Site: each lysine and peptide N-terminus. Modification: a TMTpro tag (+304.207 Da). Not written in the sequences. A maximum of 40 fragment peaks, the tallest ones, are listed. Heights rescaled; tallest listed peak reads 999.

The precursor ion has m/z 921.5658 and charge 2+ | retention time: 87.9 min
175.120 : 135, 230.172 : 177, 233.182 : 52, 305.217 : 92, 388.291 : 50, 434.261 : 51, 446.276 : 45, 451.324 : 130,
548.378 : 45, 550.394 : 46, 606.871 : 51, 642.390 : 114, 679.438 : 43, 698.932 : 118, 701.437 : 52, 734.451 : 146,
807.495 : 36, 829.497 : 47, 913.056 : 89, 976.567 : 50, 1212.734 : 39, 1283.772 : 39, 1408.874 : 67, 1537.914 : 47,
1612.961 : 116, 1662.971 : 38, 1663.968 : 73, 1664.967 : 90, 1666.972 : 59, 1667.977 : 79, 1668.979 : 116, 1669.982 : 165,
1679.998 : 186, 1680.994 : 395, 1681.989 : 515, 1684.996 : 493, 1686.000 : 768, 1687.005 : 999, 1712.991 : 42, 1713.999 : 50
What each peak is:
mz,ion
175.120,y1
446.276,y4
701.437,y7
829.497,y8
976.567,y9
1408.874,y10
434.261,b1
1212.734,b5
606.871,b5 2+
1283.772,b6
642.390,b6 2+
698.932,b7 2+
734.451,b8 2+
913.056,p-NH3 2+
305.217,intact tag
Peptide candidates:
1. EKFQAALALSR	0.99
PTMs: only the fixed ones
Elemental formula: C71[13C]14H142N18[15N]4O22
Monoisotopic mass: 1841.1020 Da
Intensity explained: 19%
Observed mass: 1841.117 Da
Order not shown by the fragments: L9-S10

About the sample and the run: The sample derives from Mus musculus. The sample: run type: fraction series; material: neocortex; fraction: basic pH fraction 30. Proteins were proteolysed with trypsin. Mass spectrometer Orbitrap Exploris 480, fragmentation HCD.